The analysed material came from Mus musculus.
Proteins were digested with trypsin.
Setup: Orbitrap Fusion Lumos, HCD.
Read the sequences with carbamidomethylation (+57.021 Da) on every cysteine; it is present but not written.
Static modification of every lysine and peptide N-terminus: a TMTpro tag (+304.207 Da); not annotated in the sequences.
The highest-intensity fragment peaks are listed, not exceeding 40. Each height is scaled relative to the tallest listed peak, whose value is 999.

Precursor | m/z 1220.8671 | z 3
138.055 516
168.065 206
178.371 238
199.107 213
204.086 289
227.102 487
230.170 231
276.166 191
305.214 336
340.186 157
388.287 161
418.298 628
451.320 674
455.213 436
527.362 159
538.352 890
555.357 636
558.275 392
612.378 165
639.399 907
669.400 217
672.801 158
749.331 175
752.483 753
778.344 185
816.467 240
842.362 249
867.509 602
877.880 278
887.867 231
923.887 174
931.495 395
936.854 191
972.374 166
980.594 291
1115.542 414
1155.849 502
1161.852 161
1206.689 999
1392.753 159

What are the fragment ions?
{"y1 +K": 451.320, "y2 +S": 538.352, "y3 +T": 639.399, "y4 +L": 752.483, "y5 +D": 867.509, "y6 +L": 980.594, "y8 +PE": 1206.689, "y10 +GE": 1392.753, "b1 +L": 418.298, "b2 +H": 555.357, "b3 +G": 612.378, "b4 +G": 669.400, "b5 +F": 816.467, "b6 +D": 931.495, "b8-H3PO4": 1115.542, "b8-H3PO4^2": 558.275, "b14-H3PO4^2": 936.854, "b15-H3PO4^2": 972.374, "a2": 527.362, "internal EP-CO": 199.107, "internal EP": 227.102, "internal PEL": 340.186, "internal PELD": 455.213, "whole tag": 305.214}

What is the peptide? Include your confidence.
LHGGFDS(ph)DCS(ph)EDGEALNGEPELDLTSK (very strong, 99%)

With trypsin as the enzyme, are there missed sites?
It has none.

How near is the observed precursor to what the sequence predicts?
The calculated m/z equals 1220.8697; accordingly, the error equals -2.1 ppm.

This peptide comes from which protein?
GTP-binding protein 1 (Gtpbp1, O08582), residues 38 to 64.